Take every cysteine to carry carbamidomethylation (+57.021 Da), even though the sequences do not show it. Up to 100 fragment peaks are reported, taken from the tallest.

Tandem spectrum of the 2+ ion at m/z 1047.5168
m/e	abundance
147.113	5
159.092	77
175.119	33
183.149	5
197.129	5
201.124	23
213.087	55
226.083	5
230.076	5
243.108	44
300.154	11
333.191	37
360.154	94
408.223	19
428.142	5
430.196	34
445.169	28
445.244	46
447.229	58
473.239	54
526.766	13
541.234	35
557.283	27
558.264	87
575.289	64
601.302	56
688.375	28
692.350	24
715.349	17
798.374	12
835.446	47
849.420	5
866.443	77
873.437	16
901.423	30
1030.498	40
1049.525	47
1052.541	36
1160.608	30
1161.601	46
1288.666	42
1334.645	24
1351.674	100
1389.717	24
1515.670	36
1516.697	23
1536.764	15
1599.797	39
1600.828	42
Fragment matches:
360.154	int. PDF
558.264	y4-NH3
159.092	imm. W
575.289	y4
447.229	y3
473.239	int. IPDF
835.446	y6
1288.666	y11
1030.498	b10-NH3
333.191	y2
541.234	b5-NH3
430.196	b4
1160.608	y9
445.169	int. SDNQ
688.375	y5
557.283	y4-H2O
1389.717	y12
201.124	b2
1536.764	y13
147.113	y1
Candidate: ISDNQFTGAIPDFIQNWK
Confidence: 0.99
Also possible: nothing close
Molecular formula: C96H140N24O29; Backbone bonds with an ion: 12 of 17; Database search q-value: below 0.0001

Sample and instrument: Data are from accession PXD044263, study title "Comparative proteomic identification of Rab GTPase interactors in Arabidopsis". This sample is of Arabidopsis thaliana origin. The sample: strain: Col-0; material: roots; treatment: naphthyl acetic acid; dose: 5 µM; time: 3 days after treatment (17 days growth); medium: 0.3x Murashige and Skoog, 1% sucrose, liquid; extract: anti-GFP co-immunoprecipitation of crosslinked microsomes. Proteolysis: trypsin. Instrument = Q Exactive.